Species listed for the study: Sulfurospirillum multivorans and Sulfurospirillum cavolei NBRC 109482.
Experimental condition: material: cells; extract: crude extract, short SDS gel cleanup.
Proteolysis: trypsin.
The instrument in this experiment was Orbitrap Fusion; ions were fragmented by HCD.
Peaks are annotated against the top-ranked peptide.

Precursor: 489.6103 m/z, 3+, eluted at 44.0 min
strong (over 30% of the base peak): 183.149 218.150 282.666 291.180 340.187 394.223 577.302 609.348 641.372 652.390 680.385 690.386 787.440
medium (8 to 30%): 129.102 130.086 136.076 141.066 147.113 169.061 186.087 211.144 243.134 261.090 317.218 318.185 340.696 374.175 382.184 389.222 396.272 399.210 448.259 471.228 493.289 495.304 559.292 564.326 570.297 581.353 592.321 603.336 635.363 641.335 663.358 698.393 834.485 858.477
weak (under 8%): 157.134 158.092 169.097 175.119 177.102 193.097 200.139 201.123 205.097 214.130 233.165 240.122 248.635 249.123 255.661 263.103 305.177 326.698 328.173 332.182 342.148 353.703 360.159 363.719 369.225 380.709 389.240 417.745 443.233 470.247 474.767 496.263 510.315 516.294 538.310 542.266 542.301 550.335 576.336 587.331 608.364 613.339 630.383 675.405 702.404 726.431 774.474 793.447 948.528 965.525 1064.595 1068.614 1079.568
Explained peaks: 147.113 (y1), 218.150 (y2), 317.218 (y3), 448.259 (y4), 577.302 (y5), 690.386 (y6), 787.440 (y7), 394.223 (y7++), 858.477 (y8), 1068.614 (y10), 641.372 (y12++), 698.393 (y13++), 186.087 (b2), 399.210 (b4), 496.263 (b5), 248.635 (b5++), 609.348 (b6), 305.177 (b6++), 680.385 (b7), 340.696 (b7++), 389.222 (b8++), 129.102 (y1-H2O), 130.086 (y1-NH3), 200.139 (y2-H2O), 201.123 (y2-NH3), 559.292 (y5-H2O), 169.061 (b2-NH3), 382.184 (b4-NH3), 240.122 (b5-NH3++), 592.321 (b6-NH3), 663.358 (b7-NH3), 332.182 (b7-NH3++), 380.709 (b8-NH3++), 158.092 (a2), 581.353 (a6), 652.390 (a7), 169.097 (int(AP)), 183.149 (int(PI-CO)), 211.144 (int(PI)), 214.130 (int(GR)), 243.134 (int(LE)), 261.090 (int(EM)), 328.173 (int(NGR)), 340.187 (int(PLE)), 342.148 (int(EMV-H2O)), 360.159 (int(EMV)), 374.175 (int(LEM)), 471.228 (int(PLEM)), 570.297 (int(PLEMV)), 641.335 (int(PLEMVA))
Top candidate: ANGRPIAPLEMVAK, probability 99%
Mods: none | Calculated monoisotopic mass: 1465.8075 Da | Precursor mass error: +1.1 ppm | Bond coverage: 12 of 13 | Observed mass: 1465.809 Da | Order taken from the database: G3-R4